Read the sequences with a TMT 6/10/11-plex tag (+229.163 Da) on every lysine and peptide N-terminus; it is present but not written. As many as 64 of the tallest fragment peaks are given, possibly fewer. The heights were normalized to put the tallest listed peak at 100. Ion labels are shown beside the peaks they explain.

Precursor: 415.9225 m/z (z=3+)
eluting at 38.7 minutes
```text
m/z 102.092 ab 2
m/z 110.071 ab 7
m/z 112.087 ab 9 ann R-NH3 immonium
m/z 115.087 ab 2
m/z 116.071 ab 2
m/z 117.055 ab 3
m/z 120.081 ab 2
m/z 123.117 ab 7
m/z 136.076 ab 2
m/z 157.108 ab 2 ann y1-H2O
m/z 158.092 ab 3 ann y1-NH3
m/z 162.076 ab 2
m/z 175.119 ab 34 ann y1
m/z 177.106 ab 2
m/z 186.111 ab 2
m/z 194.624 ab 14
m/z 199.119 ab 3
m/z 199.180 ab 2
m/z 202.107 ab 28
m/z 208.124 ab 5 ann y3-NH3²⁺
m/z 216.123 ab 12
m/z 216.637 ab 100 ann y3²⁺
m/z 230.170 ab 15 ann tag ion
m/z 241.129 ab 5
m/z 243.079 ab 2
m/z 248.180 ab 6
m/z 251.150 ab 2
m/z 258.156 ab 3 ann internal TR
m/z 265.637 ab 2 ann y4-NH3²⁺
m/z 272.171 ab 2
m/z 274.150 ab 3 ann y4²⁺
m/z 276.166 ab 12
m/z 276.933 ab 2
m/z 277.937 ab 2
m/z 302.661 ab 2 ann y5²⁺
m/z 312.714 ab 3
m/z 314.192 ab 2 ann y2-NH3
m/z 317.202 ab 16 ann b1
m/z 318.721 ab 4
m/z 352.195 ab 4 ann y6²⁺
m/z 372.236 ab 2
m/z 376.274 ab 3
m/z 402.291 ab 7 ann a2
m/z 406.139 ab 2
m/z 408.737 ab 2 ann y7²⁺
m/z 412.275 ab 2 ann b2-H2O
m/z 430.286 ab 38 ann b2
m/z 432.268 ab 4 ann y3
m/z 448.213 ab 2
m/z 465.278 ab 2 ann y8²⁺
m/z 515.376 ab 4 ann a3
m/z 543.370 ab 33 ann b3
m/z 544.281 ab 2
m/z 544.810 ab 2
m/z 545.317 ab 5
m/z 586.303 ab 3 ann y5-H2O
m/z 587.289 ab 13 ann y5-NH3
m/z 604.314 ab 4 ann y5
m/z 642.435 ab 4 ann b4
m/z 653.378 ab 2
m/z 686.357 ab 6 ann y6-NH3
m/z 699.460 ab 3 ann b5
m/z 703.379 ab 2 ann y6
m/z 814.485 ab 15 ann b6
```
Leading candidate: SLLVGDTRR
Chance of being right: 0.99
Other possibilities: none close
Formula: C50[13C]4H97N16[15N]O16
Cleavages seen: 7 of 8
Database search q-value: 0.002
Protein's organism: Plasmodium falciparum
Precursor neutral mass: 1244.746 Da
Order not shown by the fragments: T7-R8

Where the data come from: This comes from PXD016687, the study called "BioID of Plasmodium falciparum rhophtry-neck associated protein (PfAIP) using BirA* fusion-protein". The sample originates from Plasmodium falciparum. Recorded for this sample: material: schizont-infected erythrocytes; genotype: PfAIP-2xFKBP-GFP with mCherry-FRB-BirA* ligase; extract: streptavidin enrichment of biotinylated proteins; method: TMT labelling, nanoLC-MS/MS Q Exactive Plus, positive DDA; mixed samples: rapalog-treated and untreated. The digesting enzyme was trypsin.